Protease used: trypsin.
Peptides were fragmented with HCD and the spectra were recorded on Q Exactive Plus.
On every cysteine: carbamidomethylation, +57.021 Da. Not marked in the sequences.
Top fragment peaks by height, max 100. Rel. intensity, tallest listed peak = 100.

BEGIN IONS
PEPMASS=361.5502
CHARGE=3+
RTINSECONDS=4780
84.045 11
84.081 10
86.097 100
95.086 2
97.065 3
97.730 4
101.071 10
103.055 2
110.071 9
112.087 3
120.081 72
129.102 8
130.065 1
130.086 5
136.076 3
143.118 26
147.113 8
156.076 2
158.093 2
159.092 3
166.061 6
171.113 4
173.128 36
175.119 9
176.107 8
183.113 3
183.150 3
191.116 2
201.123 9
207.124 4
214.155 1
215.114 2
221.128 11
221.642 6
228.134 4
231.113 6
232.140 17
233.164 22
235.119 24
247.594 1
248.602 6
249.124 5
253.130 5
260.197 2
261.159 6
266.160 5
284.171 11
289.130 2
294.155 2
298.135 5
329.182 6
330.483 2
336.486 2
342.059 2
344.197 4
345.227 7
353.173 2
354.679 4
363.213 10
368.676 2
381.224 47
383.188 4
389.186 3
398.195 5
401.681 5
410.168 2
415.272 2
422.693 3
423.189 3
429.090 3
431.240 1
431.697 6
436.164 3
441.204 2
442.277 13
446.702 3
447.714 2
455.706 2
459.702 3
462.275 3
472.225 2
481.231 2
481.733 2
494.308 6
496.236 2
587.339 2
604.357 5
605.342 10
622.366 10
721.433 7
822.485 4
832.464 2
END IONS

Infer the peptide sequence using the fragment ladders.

Since the precursor at m/z 361.5502 has charge 3+, its neutral mass is 1081.629 Da.

The y series goes from the C-terminus, and its starting value is water plus a proton (19.018):
y1 147.113: +128.095 = K
y2 284.171: +137.058 = H
y3 381.224: +97.053 = P
y4 494.308: +113.084 = L/I
y5 622.366: +128.058 = Q
y6 721.433: +99.067 = V
y7 822.485: +101.052 = T
Spacing between the final y ion and MH+: 260.15 = tentatively F + L/I, order unknown

From these steps alone: (260.15 Da)TVQLPHK. L = Leu or Ile.

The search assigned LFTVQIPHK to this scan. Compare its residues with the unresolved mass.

260.15 Da is LF, whose residues add up to 260.152.
The whole peptide comes to 1081.628 Da, against 1081.629 measured.

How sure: very strong
Interpreted peaks:
  84.045 Imm-Q-NH3
  84.081 Imm-K-NH3
  86.097 Imm-L/I
  101.071 Imm-Q
  110.071 Imm-H
  120.081 Imm-F
  129.102 y1-H2O
  130.086 y1-NH3
  147.113 y1
  173.128 internal TV-CO
  183.113 internal TV-H2O
  191.116 y3 2+
  201.123 internal TV
  207.124 internal PH-CO
  221.128 internal FT-CO
  228.134 internal VQ
  231.113 internal FT-H2O
  233.164 a2
  235.119 internal PH
  249.124 internal FT
  261.159 b2
  266.160 y2-H2O
  284.171 y2
  329.182 internal TVQ
  344.197 b3-H2O
  363.213 y3-H2O
  381.224 y3
  494.308 y4
  605.342 y5-NH3
  622.366 y5
  721.433 y6
  822.485 y7